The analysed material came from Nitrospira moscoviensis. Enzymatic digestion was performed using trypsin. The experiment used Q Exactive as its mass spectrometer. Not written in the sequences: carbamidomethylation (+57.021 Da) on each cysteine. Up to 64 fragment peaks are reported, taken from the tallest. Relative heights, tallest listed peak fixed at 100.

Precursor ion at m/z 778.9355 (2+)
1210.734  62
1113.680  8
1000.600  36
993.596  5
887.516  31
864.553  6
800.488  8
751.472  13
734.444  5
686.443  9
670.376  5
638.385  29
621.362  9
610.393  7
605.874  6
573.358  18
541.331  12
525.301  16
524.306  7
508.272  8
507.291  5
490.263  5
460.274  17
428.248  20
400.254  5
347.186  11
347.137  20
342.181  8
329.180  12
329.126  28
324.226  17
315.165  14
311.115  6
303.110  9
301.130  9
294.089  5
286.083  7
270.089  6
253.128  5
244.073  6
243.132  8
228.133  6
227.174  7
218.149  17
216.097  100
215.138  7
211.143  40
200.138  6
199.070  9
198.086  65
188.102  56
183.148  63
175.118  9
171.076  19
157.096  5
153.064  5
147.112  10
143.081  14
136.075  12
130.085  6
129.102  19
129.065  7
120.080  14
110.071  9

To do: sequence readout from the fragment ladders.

Given a precursor m/z of 778.9355 and a charge of 2+, the neutral mass equals 1555.856 Da.

We read the y series from the C-terminus, starting from water plus a proton (19.018):
y1 147.112: +128.094 = K
y2 218.149: +71.037 = A
y4 460.274: +242.125 = possibly E + L/I, or K + N
y5 573.358: +113.084 = L/I
y6 686.443: +113.085 = L/I
y7 800.488: +114.045 = N
y8 887.516: +87.028 = S
y9 1000.600: +113.084 = L/I
y10 1113.680: +113.080 = L/I
y11 1210.734: +97.054 = P
MH+ - last y ion: 346.13 = possibly C(+57.02) + W

b ladder (N-terminus first), start = proton (1.007):
b2 216.097: +215.090 = possibly N + T, or Q + S
b3 347.137: +131.040 = M

Reading, N- to C-terminus: (215.090 Da)MPLLSNLL(242.125 Da)AK (unresolved stretches are given as masses). Mass does not tell L from I, so L stands for either.

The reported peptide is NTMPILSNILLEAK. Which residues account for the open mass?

215.090 Da is NT, whose residues add up to 215.091.
242.125 Da is LE, whose residues add up to 242.127.
Peptide mass: 1555.864 Da (calculated).

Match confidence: 99%
Annotation: y1 at 147.112 | y2 at 218.149 | y4 at 460.274 | y5 at 573.358 | y6 at 686.443 | y7 at 800.488 | y8 at 887.516 | y9 at 1000.600 | y10 at 1113.680 | y11 at 1210.734 | y11++ at 605.874 | b2 at 216.097 | b3 at 347.137 | y1-H2O at 129.102 | y1-NH3 at 130.085 | y2-H2O at 200.138 | y3-H2O at 329.180 | b2-H2O at 198.086 | b2-NH3 at 199.070 | b3-H2O at 329.126 | a2 at 188.102 | internal PI-CO at 183.148 | internal PI at 211.143 | internal LE-CO at 215.138 | internal IL at 227.174 | internal NI at 228.133 | internal LE at 243.132 | internal LSN at 315.165 | internal PIL at 324.226 | internal MPI at 342.181 | internal ILSN at 428.248 | internal PILSN at 525.301 | internal PILSNI at 638.385